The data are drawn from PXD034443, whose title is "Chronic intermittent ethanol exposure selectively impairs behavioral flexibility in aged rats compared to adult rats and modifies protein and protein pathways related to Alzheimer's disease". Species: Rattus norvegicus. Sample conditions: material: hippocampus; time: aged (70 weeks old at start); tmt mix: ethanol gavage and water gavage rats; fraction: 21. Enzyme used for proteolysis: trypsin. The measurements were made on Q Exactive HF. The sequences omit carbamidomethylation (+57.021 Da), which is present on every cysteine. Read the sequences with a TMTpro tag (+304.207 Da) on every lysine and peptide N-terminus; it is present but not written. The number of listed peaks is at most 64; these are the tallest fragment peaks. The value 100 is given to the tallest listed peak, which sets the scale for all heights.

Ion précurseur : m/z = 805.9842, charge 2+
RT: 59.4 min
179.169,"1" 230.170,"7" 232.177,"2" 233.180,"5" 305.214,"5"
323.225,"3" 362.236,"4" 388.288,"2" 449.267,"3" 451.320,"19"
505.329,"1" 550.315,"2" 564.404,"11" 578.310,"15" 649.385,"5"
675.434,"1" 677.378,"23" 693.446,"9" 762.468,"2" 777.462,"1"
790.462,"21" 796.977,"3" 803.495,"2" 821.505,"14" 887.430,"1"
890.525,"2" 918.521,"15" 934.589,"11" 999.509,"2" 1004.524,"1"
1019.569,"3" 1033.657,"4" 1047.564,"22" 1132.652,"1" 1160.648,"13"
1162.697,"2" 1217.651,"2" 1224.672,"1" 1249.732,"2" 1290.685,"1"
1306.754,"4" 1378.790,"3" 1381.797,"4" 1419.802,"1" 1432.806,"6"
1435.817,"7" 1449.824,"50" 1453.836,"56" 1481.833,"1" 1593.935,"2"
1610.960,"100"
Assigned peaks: 451.32 (y1), 564.40 (y2), 693.45 (y3), 821.51 (y4), 934.59 (y5), 1033.66 (y6), 1162.70 (y7), 1249.73 (y8), 362.24 (b1), 449.27 (b2), 578.31 (b3), 677.38 (b4), 790.46 (b5), 918.52 (b6), 1047.56 (b7), 1160.65 (b8), 675.43 (y3-H2O), 803.50 (y4-H2O), 550.32 (a3), 649.39 (a4), 762.47 (a5), 890.53 (a6), 1019.57 (a7), 1132.65 (a8), 796.98 (precursor-H2O(2+)), 1610.96 (precursor), 305.21 (tag ion)
Best hit: GSEVIQEIK
Reliability: 99%
Mods: only the fixed ones; Chemical formula: C59[13C]14H125N13[15N]4O22; Share of listed intensity explained: 65%; Cleavages seen: 8 of 8; Protein: Ro60, Y RNA binding protein (Ro60, A0ABK0LK12); Protein's organism: Rattus norvegicus; Measured neutral mass: 1609.954 Da